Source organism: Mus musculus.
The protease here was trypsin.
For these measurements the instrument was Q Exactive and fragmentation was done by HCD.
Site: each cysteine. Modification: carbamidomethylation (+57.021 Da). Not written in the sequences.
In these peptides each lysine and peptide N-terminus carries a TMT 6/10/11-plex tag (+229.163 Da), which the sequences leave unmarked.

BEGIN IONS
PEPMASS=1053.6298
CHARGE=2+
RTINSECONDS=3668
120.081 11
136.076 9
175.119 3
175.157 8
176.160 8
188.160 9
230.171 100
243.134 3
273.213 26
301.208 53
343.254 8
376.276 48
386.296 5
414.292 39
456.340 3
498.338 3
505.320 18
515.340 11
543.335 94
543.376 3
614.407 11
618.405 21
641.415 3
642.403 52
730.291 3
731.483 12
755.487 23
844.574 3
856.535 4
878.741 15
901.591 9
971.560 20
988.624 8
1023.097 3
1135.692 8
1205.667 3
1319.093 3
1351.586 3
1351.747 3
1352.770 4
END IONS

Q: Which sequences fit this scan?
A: ALEVITDFSGIILEK
Confidence in the match: 0.99
Other candidates: none in contention

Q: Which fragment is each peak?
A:
230.171	cleaved tag
543.335	b3
301.208	b1
642.403	b4
376.276	y1
414.292	b2
273.213	a1
755.487	b5
618.405	y3
971.560	b7
505.320	y2
731.483	y4
515.340	a3
614.407	a4
120.081	imm F
901.591	y6
1135.692	y8
988.624	y7
386.296	a2
856.535	b6
1205.667	b9
844.574	y5
243.134	LE internal

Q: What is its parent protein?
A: General transcription factor IIIC, polypeptide 3 (Gtf3c3, Q3TMP1), residues 341 to 355.